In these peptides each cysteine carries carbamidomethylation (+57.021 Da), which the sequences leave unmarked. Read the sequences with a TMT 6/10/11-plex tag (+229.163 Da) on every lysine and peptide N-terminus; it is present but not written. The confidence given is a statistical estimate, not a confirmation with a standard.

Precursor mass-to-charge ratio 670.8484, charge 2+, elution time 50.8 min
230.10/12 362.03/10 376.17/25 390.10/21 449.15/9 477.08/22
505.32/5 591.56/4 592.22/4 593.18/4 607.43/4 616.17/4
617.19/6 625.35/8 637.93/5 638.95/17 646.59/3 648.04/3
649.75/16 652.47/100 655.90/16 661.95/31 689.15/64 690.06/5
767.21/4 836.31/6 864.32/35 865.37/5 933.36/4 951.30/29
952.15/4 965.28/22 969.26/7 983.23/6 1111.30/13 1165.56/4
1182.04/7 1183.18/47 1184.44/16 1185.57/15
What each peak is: 376.17 = y1, 505.32 = y2, 652.47 = y3, 767.21 = y4, 864.32 = y5, 951.30 = y6, 390.10 = b1, 477.08 = b2, 689.15 = b4, 836.31 = b5, 965.28 = b6, 933.36 = y6-H2O, 362.03 = a1, 449.15 = a2, 661.95 = parent-H2O^2, 690.06 = b4 iso1, 865.37 = y5 iso1, 952.15 = y6 iso1
Possible identities: {"CSPDFEK": "confident"}
Modifications: only the fixed ones | Molecular formula: C53[13C]8H95N11[15N]2O18S | Precursor error: -1.9 ppm | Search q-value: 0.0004 | Neutral mass: 1339.682 Da | Specificity: one end was not made by the enzyme

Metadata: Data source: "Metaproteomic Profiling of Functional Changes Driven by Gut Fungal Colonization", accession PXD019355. The biological material was derived from Mus musculus. Jejunal tissue lysed by bead-beating, trypsin digested, TMT 6-plex labelled, C18 nanoLC 120 min gradient, Orbitrap Fusion Lumos with MS2 and MS3 (SPS) acquisition. Sample details: material: jejunal tissue. The digesting enzyme was trypsin. Spectra were recorded on Orbitrap Fusion Lumos using CID fragmentation. MS2 resolution: low (0.5 m/z tolerance).